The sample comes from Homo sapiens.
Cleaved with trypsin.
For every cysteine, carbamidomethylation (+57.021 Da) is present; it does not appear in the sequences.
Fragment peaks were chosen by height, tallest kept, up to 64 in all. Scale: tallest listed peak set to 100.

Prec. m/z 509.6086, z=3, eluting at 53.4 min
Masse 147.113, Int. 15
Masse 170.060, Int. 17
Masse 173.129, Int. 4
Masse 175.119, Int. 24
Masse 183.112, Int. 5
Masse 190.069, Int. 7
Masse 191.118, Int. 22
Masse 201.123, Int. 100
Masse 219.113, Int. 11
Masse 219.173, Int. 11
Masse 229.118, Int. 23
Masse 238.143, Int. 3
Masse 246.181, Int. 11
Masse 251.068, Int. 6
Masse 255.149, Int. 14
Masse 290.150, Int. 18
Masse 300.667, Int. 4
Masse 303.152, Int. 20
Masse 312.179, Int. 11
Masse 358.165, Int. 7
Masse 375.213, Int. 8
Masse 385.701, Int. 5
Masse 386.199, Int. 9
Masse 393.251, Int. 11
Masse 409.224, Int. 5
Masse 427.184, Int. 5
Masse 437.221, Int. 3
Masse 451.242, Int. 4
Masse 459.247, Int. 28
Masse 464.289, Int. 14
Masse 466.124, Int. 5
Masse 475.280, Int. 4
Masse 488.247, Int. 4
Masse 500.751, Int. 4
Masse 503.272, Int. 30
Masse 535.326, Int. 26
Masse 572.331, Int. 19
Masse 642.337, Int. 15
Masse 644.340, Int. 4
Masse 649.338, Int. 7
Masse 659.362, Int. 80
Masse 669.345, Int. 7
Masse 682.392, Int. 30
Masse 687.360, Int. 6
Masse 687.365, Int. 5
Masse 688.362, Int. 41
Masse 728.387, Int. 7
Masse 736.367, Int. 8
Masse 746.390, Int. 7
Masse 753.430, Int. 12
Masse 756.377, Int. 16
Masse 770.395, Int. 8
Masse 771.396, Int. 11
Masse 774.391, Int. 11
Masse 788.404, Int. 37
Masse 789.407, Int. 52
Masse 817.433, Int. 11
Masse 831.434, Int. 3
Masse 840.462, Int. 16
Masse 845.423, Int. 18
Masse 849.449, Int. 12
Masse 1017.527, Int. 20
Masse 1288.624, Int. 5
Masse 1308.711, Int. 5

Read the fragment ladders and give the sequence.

Precursor record: m/z 509.6086 | charge 3+ | neutral mass 1525.804 Da.

We read the y series from the C-terminus, starting from water plus a proton (19.018):
y1 147.113: +128.095 = K
y2 246.181: +99.068 = V
y3 393.251: +147.070 = F
y4 464.289: +71.038 = A
y5 535.326: +71.037 = A
y6 682.392: +147.066 = F
y7 753.430: +71.038 = A
y8 840.462: +87.032 = S
y? 1308.711: +468.249 = an open gap
Gap from the last y ion to MH+: 218.10 = possibly A + F

Beginning at a proton (1.007), read the b ions from the N-terminus:
b2 219.113: +218.106 = possibly A + F
b3 375.213: +156.100 = R
b4 503.272: +128.059 = Q
b6 687.360: +184.088 = possibly P + S
b7 774.391: +87.031 = S
b8 845.423: +71.032 = A

From these steps alone: <218.106>RQ<184.088>SAFAAFVK.

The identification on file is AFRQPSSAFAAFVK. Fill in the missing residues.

AF weighs 218.106, for the gap of 218.106.
PS weighs 184.085, for the gap of 184.088.
The whole peptide comes to 1525.804 Da, against 1525.804 measured.

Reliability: almost certain, 99%
What each peak is:
* 147.11 = y(1)
* 246.18 = y(2)
* 393.25 = y(3)
* 464.29 = y(4)
* 535.33 = y(5)
* 682.39 = y(6)
* 753.43 = y(7)
* 840.46 = y(8)
* 1308.71 = y(12)
* 728.39 = y(13)^2
* 219.11 = b(2)
* 375.21 = b(3)
* 503.27 = b(4)
* 300.67 = b(5)^2
* 687.36 = b(6)
* 774.39 = b(7)
* 845.42 = b(8)
* 669.35 = b(6)-H2O
* 756.38 = b(7)-H2O
* 191.12 = a(2)
* 475.28 = a(4)
* 659.36 = a(6)
* 746.39 = a(7)
* 817.43 = a(8)
* 290.15 = internal AFA
* 437.22 = internal FAAF